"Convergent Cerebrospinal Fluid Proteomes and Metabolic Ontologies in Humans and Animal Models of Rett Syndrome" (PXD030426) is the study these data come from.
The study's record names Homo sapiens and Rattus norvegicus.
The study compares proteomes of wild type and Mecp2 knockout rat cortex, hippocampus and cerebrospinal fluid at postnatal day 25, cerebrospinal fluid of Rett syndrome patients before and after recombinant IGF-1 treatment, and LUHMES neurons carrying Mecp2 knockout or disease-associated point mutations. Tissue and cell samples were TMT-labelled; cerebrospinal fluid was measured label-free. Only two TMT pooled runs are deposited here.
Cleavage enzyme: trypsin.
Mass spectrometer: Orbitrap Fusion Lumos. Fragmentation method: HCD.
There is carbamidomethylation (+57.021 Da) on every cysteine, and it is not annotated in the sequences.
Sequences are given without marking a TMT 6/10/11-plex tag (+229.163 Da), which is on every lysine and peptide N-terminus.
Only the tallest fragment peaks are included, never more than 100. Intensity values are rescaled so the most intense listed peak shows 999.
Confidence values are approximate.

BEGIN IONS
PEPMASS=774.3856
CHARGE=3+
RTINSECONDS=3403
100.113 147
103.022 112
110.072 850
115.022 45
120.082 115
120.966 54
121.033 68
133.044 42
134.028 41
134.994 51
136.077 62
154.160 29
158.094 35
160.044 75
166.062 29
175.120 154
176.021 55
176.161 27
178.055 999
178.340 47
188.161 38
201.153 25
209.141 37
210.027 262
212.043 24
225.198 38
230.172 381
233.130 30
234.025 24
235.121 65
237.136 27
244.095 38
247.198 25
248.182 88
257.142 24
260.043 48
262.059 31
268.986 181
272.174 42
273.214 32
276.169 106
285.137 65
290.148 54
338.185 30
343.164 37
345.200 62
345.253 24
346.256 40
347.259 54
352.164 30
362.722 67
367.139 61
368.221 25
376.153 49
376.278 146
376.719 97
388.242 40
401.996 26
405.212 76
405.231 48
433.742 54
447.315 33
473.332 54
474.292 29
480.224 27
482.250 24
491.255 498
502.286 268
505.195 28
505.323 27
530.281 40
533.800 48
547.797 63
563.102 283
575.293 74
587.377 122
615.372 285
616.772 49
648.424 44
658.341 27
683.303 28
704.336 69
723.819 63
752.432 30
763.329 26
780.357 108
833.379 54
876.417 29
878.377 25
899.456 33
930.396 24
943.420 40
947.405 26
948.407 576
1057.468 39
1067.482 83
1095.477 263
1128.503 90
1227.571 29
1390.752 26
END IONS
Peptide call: SANLHGGDLVANYPYDETR [99%]
Matched intensity: 40% | Backbone bonds with an ion: 16 of 18 | Termini: one end was not made by the enzyme
Ion assignments: 110.072 -> H immonium, 136.077 -> Y immonium, 158.094 -> y1-NH3, 175.120 -> y1, 230.172 -> cleaved tag, 276.169 -> y2, 343.164 -> int(GGDL), 367.139 -> int(HGGD), 376.153 -> int(PYD), 376.719 -> b5++, 388.242 -> b2, 405.212 -> y3, 405.231 -> b6++, 433.742 -> b7++, 474.292 -> a3, 482.250 -> b8-H2O++, 491.255 -> b8++, 502.286 -> b3, 505.195 -> int(PYDE), 547.797 -> b9++, 587.377 -> a4, 615.372 -> b4, 683.303 -> y5, 752.432 -> b5, 763.329 -> y6-NH3, 780.357 -> y6, 943.420 -> y7, 1057.468 -> y8, 1128.503 -> y9, 1227.571 -> y10